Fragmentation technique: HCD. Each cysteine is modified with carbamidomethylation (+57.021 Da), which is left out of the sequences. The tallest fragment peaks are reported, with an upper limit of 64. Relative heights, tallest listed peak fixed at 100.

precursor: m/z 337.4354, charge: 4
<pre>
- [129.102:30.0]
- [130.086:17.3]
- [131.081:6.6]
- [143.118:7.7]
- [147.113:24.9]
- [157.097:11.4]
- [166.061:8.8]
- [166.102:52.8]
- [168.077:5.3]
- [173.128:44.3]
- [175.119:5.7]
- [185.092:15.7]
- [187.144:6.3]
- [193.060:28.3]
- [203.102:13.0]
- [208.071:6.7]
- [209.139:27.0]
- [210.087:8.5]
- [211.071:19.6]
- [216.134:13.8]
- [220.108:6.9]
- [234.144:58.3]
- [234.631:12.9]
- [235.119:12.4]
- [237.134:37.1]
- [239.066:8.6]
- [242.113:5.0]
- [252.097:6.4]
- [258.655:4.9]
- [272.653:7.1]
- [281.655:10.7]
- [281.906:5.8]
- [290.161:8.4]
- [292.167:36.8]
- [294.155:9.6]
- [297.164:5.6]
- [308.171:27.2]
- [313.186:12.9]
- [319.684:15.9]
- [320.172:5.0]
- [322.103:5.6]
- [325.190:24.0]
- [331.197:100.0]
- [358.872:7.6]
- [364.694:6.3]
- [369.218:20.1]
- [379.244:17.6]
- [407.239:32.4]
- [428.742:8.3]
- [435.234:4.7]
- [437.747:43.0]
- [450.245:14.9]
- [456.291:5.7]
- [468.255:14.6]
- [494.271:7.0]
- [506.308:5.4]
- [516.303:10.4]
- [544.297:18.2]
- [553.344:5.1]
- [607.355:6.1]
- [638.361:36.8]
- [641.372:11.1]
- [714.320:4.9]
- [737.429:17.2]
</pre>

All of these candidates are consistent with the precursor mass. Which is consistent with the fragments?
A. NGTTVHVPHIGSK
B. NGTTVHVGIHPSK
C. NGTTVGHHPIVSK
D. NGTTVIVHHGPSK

It's B: NGTTVHVGIHPSK. How many b and y ions does each candidate match? 10 for A, 14 for B, 6 for C and 8 for D.

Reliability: high, 99%
Identified fragments:
ion	m/z
y1	147.113
y2	234.144
y3	331.197
y3++	166.102
y4	468.255
y4++	234.631
y6	638.361
y6++	319.684
y7	737.429
y7++	369.218
y8++	437.747
y8+++	292.167
y9+++	325.190
y10+++	358.872
y1-H2O	129.102
y1-NH3	130.086
y2-H2O	216.134
y3-H2O	313.186
y3-H2O++	157.097
y4-H2O	450.245
y8-H2O++	428.742
PS internal	185.092
TT internal	203.102
VH-CO internal	209.139
HP internal	235.119
VH internal	237.134
HVG internal	294.155
GIH internal	308.171
HVGI internal	407.239
IHPS internal	435.234